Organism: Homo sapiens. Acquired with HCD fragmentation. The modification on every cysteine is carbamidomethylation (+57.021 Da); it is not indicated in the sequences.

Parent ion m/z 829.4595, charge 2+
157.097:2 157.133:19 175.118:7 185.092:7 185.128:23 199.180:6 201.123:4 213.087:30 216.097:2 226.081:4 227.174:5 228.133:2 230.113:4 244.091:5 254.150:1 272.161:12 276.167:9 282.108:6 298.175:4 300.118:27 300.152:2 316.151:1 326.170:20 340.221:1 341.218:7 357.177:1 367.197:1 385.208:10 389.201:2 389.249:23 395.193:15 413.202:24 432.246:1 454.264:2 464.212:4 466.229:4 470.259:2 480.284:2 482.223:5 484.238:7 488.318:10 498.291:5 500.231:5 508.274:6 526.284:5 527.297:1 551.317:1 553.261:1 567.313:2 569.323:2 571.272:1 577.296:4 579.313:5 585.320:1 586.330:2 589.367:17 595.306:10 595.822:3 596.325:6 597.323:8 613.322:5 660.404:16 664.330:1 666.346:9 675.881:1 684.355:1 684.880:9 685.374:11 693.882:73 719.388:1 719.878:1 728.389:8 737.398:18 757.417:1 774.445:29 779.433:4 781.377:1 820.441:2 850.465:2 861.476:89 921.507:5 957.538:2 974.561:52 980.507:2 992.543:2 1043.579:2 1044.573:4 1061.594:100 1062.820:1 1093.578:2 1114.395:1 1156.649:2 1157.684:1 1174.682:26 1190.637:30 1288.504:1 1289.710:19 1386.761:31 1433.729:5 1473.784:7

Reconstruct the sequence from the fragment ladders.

The uncharged mass of the precursor at m/z 829.4595 (2+) is 1656.904 Da.

Here is the y series, read from the C-terminus and starting from water plus a proton (19.018):
y1 175.118: +156.100 = R
y2 276.167: +101.049 = T
y3 389.249: +113.082 = L/I
y4 488.318: +99.069 = V
y5 589.367: +101.049 = T
y6 660.404: +71.037 = A
y7 774.445: +114.041 = N
y8 861.476: +87.031 = S
y9 974.561: +113.085 = L/I
y10 1061.594: +87.033 = S
y11 1174.682: +113.088 = L/I
y12 1289.710: +115.028 = D
y13 1386.761: +97.051 = P
y14 1473.784: +87.023 = S
Gap between the last y ion and the whole peptide (MH+): 184.13 = tentatively A + L/I, order unknown

The b ladder begins at 1.007 (a proton) and is read from the N-terminus:
b2 185.128: +184.121 = tentatively A + L/I, order unknown
b3 272.161: +87.033 = S
b5 484.238: +212.077 = tentatively D + P, order unknown
b6 597.323: +113.085 = L/I
b7 684.355: +87.032 = S

Reading, N- to C-terminus: (184.121 Da)SPDLSLSNATVLTR (unresolved stretches are given as masses). Read L as L or I.

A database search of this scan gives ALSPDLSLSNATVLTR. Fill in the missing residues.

184.121: AL, 184.121 by calculation
Calculated mass 1656.905 Da; observed 1656.904 Da.

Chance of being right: 99%
Matched peaks: SP-CO internal (157.097), a2+ (157.133), y1+ (175.118), SP internal (185.092), b2+ (185.128), LS internal (201.123), PD internal (213.087), b3-H2O+ (254.150), b3+ (272.161), y2+ (276.167), SPD-H2O internal (282.108), LSP internal (298.175), SPD internal (300.118), DLS internal (316.151), PDL internal (326.170), y3+ (389.249), LSPD internal (413.202), b5-H2O+ (466.229), b5+ (484.238), y4+ (488.318), PDLSL internal (526.284), b6-H2O+ (579.313), y5+ (589.367), b6+ (597.323), PDLSLS internal (613.322), y6+ (660.404), b7-H2O+ (666.346), b7+ (684.355), y13-H2O++ (684.880), y13-NH3++ (685.374), y13++ (693.882), y14-H2O++ (728.389), y14++ (737.398), y7-NH3+ (757.417), y7+ (774.445), b8-H2O+ (779.433), y8+ (861.476), y9-NH3+ (957.538), y9+ (974.561), b10-H2O+ (980.507), y10-H2O+ (1043.579), y10-NH3+ (1044.573), y10+ (1061.594), y11+ (1174.682), y12+ (1289.710), y13+ (1386.761), y14+ (1473.784)